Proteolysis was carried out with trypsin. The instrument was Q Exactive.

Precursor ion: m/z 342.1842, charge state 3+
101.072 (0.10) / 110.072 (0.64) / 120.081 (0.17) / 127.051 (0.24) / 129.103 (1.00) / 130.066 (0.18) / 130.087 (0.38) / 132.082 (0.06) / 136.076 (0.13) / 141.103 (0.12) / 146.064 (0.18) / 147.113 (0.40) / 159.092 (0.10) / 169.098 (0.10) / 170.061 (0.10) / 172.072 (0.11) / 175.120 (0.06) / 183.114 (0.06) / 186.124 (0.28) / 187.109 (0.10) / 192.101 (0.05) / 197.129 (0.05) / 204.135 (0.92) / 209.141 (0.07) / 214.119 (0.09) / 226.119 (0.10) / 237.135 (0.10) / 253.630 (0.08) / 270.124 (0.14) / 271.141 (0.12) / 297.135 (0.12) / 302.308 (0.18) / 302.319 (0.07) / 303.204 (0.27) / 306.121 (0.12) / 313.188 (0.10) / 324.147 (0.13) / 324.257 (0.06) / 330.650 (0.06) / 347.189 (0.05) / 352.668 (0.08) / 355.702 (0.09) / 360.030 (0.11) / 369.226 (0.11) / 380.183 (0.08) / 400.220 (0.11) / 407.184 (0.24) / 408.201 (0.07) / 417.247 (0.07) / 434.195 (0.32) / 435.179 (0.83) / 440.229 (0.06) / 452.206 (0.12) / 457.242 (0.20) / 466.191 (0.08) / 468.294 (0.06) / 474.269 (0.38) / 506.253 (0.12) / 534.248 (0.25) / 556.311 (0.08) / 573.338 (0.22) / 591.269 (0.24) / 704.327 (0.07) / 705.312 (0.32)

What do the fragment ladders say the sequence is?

Precursor m/z 342.1842 at 3+ works out to 1023.531 Da neutral mass.

y-ion series, C-terminus onward, starting at 19.018 (water plus a proton):
y1 147.113: +128.095 = K
y2 204.135: +57.022 = G
y3 303.204: +99.069 = V
y4 417.247: +114.043 = N
y5 474.269: +57.022 = G
y6 573.338: +99.069 = V
End of the y ladder to MH+: 451.20 = residues left unassigned

These steps get as far as [gap 451.20]VGNVGK, leaving the gaps open.

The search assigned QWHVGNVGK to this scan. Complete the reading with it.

QWH weighs 451.197, for the gap of 451.20.
Peptide mass: 1023.525 Da (calculated).

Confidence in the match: confident, 99%
Fragment matches: 101.072 -> a1, 110.072 -> imm H, 129.103 -> y1-H2O, 130.087 -> y1-NH3, 147.113 -> y1, 159.092 -> imm W, 172.072 -> internal GN, 186.124 -> y2-H2O, 187.109 -> y2-NH3, 204.135 -> y2, 209.141 -> internal HV-CO, 214.119 -> internal NV, 237.135 -> internal HV, 271.141 -> internal VGN, 297.135 -> b2-H2O, 303.204 -> y3, 324.147 -> internal WH, 347.189 -> y7-NH3++, 352.668 -> b6-H2O++, 355.702 -> y7++, 400.220 -> y4-NH3, 408.201 -> internal HVGN, 417.247 -> y4, 434.195 -> b3-H2O, 435.179 -> b3-NH3, 440.229 -> y8-NH3++, 452.206 -> b3, 457.242 -> y5-NH3, 474.269 -> y5, 534.248 -> b4-NH3, 556.311 -> y6-NH3, 573.338 -> y6, 591.269 -> b5-NH3, 704.327 -> b6-H2O, 705.312 -> b6-NH3